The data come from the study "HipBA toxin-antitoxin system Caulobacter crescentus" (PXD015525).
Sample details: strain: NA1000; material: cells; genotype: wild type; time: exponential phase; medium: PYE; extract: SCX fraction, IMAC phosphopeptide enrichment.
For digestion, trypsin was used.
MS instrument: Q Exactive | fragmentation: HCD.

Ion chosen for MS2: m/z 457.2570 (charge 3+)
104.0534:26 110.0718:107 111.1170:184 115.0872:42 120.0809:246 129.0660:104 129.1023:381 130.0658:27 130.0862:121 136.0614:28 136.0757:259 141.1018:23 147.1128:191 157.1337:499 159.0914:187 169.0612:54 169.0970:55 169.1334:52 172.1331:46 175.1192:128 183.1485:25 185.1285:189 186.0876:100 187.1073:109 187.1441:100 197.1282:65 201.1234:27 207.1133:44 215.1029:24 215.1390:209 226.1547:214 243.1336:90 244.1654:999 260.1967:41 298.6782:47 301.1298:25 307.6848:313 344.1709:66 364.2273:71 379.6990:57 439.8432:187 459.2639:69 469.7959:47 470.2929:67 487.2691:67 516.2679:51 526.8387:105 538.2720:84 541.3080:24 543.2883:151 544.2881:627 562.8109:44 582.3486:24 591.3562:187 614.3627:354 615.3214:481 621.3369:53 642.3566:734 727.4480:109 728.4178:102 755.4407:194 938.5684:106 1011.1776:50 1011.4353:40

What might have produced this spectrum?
{"TLRDGVLAGGWPK": "almost certain"}

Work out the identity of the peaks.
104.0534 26 unassigned
110.0718 107 unassigned
111.1170 184 unassigned
115.0872 42 unassigned
120.0809 246 unassigned
129.0660 104 internal-AG
129.1023 381 y1-H2O
130.0658 27 unassigned
130.0862 121 y1-NH3
136.0614 28 unassigned
136.0757 259 unassigned
141.1018 23 unassigned
147.1128 191 y1
157.1337 499 internal-LA-CO
159.0914 187 immonium W
169.0612 54 unassigned
169.0970 55 unassigned
169.1334 52 unassigned
172.1331 46 unassigned
175.1192 128 unassigned
183.1485 25 unassigned
185.1285 189 internal-LA
186.0876 100 internal-AGG
187.1073 109 unassigned
187.1441 100 a2
197.1282 65 b2-H2O
201.1234 27 unassigned
207.1133 44 y3-NH3(2+)
215.1029 24 unassigned
215.1390 209 b2
226.1547 214 y2-H2O
243.1336 90 unassigned
244.1654 999 y2
260.1967 41 unassigned
298.6782 47 unassigned
301.1298 25 internal-GGW
307.6848 313 unassigned
344.1709 66 unassigned
364.2273 71 unassigned
379.6990 57 unassigned
439.8432 187 unassigned
459.2639 69 unassigned
469.7959 47 unassigned
470.2929 67 unassigned
487.2691 67 y4
516.2679 51 unassigned
526.8387 105 unassigned
538.2720 84 unassigned
541.3080 24 unassigned
543.2883 151 b5
544.2881 627 y5
562.8109 44 unassigned
582.3486 24 unassigned
591.3562 187 unassigned
614.3627 354 a6
615.3214 481 y6
621.3369 53 unassigned
642.3566 734 b6
727.4480 109 a7
728.4178 102 unassigned
755.4407 194 b7
938.5684 106 unassigned
1011.1776 50 unassigned
1011.4353 40 unassigned

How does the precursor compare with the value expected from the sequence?
Using the theoretical m/z of 457.2577, one obtains an error of -1.6 ppm.

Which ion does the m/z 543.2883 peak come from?
The ion observed at m/z 543.2883 is b5. It represents the first 5 residues (TLRDG), charge 1+.